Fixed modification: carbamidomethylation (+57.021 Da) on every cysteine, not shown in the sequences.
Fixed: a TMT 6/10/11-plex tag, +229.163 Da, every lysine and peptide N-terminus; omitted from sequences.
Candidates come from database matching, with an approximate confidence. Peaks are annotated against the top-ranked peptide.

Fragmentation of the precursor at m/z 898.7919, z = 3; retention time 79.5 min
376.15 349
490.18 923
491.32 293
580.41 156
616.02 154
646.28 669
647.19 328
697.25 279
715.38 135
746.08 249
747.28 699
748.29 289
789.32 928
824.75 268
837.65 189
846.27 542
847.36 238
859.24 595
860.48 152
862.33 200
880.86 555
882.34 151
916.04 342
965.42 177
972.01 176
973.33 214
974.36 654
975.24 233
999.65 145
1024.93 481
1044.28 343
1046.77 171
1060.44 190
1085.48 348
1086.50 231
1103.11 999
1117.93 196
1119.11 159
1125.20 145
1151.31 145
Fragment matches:
- 490.18: y4
- 646.28: y6
- 846.27: y8
- 973.33: b7
- 789.32: b12++
- 824.75: b13++
- 1024.93: b17++
- 1103.11: b19++
- 916.04: b15-H2O++
- 747.28: y7 or b5
- 965.42: b16-H2O++ or y18-H2O++
- 974.36: y18++ or b16++
- 491.32: y4 M+1
- 647.19: y6 M+1
- 847.36: y8 M+1
Suggested sequence: Q(+0.98)AADMILLDDNFASIVTGVEEGR
Probability correct: 40%
Could also be: QAADMILLDDN(+0.98)FASIVTGVEEGR, probability 40%
Localization is not certain.
Observed mass: 2693.354 Da

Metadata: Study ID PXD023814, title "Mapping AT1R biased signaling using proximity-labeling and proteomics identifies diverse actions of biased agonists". Derived from Homo sapiens. Sample conditions: material: cells (streptavidin-enriched proximity-labeled proteins); genotype: doxycycline-inducible AT1R-APEX overexpression; extract: biotin-streptavidin enrichment; method: TMT multiplexed labeling, Orbitrap. Enzyme used for proteolysis: trypsin. How were the ions fragmented? By CID. The fragment scans are low resolution (about ±0.5 m/z).